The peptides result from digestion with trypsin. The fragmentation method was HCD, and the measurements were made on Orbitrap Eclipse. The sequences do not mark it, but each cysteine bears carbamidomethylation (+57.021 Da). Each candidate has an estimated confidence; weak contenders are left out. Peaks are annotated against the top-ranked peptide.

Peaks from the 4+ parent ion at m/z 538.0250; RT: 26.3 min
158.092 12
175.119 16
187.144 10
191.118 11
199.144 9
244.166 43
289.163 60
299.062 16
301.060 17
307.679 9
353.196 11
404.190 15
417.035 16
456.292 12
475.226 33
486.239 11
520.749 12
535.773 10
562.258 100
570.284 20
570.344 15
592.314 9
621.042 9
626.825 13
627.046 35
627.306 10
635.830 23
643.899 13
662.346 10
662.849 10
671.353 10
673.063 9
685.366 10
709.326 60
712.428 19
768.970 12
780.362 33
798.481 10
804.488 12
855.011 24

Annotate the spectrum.
158.092 = y1-17; 175.119 = y1; 289.163 = y2; 404.190 = y3; 475.226 = y4; 486.239 = b8(2+); 535.773 = b9(2+); 562.258 = y5; 592.314 = b10(2+); 626.825 = b11-18(2+); 627.306 = b5; 635.830 = b11(2+); 685.366 = b12(2+); 709.326 = y6; 780.362 = y7

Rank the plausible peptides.
RFEGHTKDVLSVAFSADNR
Conf.: 0.99

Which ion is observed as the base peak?
You are looking at y5 at m/z 562.258, which corresponds to the last 5 residues (SADNR), charge 1+.